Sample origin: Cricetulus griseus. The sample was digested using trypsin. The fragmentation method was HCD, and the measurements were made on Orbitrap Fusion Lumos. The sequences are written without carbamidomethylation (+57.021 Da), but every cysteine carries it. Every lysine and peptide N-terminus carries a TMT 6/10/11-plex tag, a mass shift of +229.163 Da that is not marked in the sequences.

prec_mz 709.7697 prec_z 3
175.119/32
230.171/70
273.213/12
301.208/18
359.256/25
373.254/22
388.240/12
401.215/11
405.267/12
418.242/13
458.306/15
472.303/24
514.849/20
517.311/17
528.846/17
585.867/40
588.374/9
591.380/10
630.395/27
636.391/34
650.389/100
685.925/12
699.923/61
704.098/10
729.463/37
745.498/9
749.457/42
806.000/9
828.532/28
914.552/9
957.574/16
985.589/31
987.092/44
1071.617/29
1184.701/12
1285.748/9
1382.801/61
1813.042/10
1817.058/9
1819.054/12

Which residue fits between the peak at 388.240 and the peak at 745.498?
The distance between the peaks is 357.258, which fits the residue mass of lysine (K) with a TMT 6/10/11-plex tag, 357.258.

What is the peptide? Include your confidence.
{"ASKPTLNEVVIVSGVR": "very high, 99%"}

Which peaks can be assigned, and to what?
175.119: y1 | 418.242: y4 | 517.311: y5 | 630.395: y6 | 729.463: y7 | 828.532: y8 | 957.574: y9 | 1071.617: y10 | 1184.701: y11 | 1285.748: y12 | 1382.801: y13 | 301.208: b1 | 388.240: b2 | 745.498: b3 | 373.254: b3(2+) | 472.303: b5(2+) | 528.846: b6(2+) | 585.867: b7(2+) | 650.389: b8(2+) | 699.923: b9(2+) | 749.457: b10(2+) | 806.000: b11(2+) | 401.215: y4-17 | 273.213: a1 | 704.098: precursor-17(3+) | 230.171: cleaved tag

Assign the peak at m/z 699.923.
m/z 699.923: b9(2+), the first 9 residues (ASKPTLNEV), charge 2+.

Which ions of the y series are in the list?
y1, y4, y5, y6, y7, y8, y9, y10, y11, y12 and y13.

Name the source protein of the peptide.
Acetyl-CoA acetyltransferase, mitochondrial (Acat1, G3I0C8), residues 31 to 46 (shared; other genes: 1).